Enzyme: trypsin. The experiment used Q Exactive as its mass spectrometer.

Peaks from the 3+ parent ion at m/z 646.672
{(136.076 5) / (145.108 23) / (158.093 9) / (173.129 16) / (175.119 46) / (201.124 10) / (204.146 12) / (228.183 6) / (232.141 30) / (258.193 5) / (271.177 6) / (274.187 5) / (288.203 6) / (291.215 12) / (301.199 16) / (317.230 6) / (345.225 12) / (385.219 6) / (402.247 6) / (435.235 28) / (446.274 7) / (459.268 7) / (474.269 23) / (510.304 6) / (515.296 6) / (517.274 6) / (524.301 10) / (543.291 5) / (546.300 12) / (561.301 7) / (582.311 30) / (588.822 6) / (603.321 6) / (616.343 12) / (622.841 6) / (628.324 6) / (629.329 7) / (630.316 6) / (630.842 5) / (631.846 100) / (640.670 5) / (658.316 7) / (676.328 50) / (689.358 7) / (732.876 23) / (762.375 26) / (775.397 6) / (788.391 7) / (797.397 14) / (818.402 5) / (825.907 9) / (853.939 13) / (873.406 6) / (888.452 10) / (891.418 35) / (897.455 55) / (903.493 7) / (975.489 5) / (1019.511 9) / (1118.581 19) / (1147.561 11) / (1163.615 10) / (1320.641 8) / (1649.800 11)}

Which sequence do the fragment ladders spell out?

Given a precursor m/z of 646.672 and a charge of 3+, the neutral mass equals 1936.994 Da.

y ions: C-terminus first, starting mass water plus a proton (19.018):
y1 175.119: +156.101 = R
y2 288.203: +113.084 = L/I
y3 402.247: +114.044 = N
y4 459.268: +57.021 = G
y5 546.300: +87.032 = S
y7 762.375: +216.075 = a mass that would fit D + T, or E + S
y8 891.418: +129.043 = E
y9 1163.615: +272.197 = K(+144.10)
Beyond the last y ion, up to the whole peptide (MH+): 774.39 = unidentified residues

b fragments, read from the N-terminus, starting with one proton (1.007):
b1 232.141: +231.134 = S with the terminal +144.10
b2 345.225: +113.084 = L/I
b3 474.269: +129.044 = E
b4 561.301: +87.032 = S
b5 676.328: +115.027 = D
b6 775.397: +99.069 = V

These singly charged ions give only part of the sequence: [iTRAQ4plex]-SLESDVK[iTRAQ4plex]E(216.075 Da)SGNLR. I and L are not distinguished.

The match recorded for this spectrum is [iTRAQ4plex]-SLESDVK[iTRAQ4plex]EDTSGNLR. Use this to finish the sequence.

DT weighs 216.075, for the gap of 216.075.
Calculated mass 1936.995 Da; observed 1936.994 Da.

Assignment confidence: very high
Peak identities:
* 175.119 = y1
* 288.203 = y2
* 402.247 = y3
* 459.268 = y4
* 546.300 = y5
* 762.375 = y7
* 891.418 = y8
* 1163.615 = y9
* 582.311 = y9(2+)
* 631.846 = y10(2+)
* 689.358 = y11(2+)
* 732.876 = y12(2+)
* 797.397 = y13(2+)
* 853.939 = y14(2+)
* 232.141 = b1
* 345.225 = b2
* 474.269 = b3
* 561.301 = b4
* 676.328 = b5
* 775.397 = b6
* 524.301 = b7(2+)
* 588.822 = b8(2+)
* 825.907 = b13(2+)
* 158.093 = y1-17
* 271.177 = y2-17
* 385.219 = y3-17
* 630.316 = y6-17
* 873.406 = y8-18
* 622.841 = y10-18(2+)
* 788.391 = y13-18(2+)
* 543.291 = b4-18
* 658.316 = b5-18
* 515.296 = b7-18(2+)
* 204.146 = a1
* 317.230 = a2
* 446.274 = a3
* 640.670 = parent-18(3+)
* 517.274 = int K[iTRAQ4plex]ED
* 616.343 = int DVK[iTRAQ4plex]E
* 145.108 = cleaved tag